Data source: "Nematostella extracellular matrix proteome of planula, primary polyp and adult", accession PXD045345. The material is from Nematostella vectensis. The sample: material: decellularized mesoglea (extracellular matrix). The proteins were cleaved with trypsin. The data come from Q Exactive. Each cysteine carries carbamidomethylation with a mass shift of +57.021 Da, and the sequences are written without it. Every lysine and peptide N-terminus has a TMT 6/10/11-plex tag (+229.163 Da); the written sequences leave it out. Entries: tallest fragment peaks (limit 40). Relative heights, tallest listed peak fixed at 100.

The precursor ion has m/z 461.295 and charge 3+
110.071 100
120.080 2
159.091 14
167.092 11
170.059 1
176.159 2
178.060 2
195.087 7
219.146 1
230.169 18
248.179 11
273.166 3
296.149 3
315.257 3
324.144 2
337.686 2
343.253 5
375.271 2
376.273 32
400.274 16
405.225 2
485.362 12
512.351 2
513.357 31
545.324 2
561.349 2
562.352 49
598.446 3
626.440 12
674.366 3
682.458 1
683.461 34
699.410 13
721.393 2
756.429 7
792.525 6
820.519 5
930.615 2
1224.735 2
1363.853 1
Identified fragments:
376.273,y1
562.352,y2
699.410,y3
756.429,y4
343.253,b1
400.274,b2
513.357,b3
626.440,b4
683.461,b5
820.519,b6
545.324,y2-NH3
273.166,y2-NH3++
315.257,a1
485.362,a3
598.446,a4
792.525,a6
167.092,internal GH-CO
195.087,internal GH
296.149,internal HW-CO
324.144,internal HW
110.071,imm(H)
159.091,imm(W)
230.169,intact tag
Suggested sequence: LGLIGHWK (0.99)
Modified residues: only the fixed ones
Elemental formula: C61[13C]8H110N14[15N]2O13
Cleavages seen: 7 of 7
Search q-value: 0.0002
Observed mass: 1380.863 Da